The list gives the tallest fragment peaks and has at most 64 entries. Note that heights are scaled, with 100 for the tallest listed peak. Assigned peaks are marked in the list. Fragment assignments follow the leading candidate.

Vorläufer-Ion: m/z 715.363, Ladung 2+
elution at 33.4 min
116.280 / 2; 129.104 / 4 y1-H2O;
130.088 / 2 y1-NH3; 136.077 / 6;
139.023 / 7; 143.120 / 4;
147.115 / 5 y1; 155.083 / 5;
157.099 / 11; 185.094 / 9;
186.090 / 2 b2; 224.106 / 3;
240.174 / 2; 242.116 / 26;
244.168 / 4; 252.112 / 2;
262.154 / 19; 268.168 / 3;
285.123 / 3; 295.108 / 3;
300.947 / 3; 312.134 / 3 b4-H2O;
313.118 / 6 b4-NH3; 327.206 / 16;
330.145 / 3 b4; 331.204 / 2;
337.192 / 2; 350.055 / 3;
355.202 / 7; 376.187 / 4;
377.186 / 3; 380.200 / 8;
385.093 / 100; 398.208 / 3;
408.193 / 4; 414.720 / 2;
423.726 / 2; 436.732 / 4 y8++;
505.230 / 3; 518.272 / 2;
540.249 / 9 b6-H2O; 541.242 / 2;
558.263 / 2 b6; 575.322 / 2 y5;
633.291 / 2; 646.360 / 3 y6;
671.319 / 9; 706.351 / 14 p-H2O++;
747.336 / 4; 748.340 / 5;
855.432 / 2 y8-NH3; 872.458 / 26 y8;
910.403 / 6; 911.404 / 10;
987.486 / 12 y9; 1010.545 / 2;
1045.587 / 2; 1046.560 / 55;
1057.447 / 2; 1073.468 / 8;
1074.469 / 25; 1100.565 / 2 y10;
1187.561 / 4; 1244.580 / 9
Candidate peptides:
1) QGGSIDPEANSNLK [0.90]
Modifications: none
Formula: C58H96N18O24
Calculated monoisotopic mass: 1428.6845 Da
Matched intensity: 19%
Backbone bonds with an ion: 7 of 13
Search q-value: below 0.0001
Precursor neutral mass: 1428.711 Da
Probably co-isolated: SPGIYYNQENDK, 2+, precursor 714.34. Ions: b2 185.094, b3 242.116, b4 355.202, y3 376.187, y4 505.230, y5 633.291, y6 747.336, y7 910.403, y8 1073.468

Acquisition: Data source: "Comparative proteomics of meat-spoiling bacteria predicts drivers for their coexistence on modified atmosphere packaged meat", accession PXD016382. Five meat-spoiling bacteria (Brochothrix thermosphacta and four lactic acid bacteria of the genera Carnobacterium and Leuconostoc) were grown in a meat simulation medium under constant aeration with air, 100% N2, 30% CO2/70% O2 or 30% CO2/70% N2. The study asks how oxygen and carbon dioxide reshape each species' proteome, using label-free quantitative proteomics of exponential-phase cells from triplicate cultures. Recorded for this sample: material: bacterial cells; medium: meat simulation medium; time: exponential growth phase. The proteins were cleaved with trypsin. For these measurements the instrument was Q Exactive HF-X and fragmentation was done by HCD.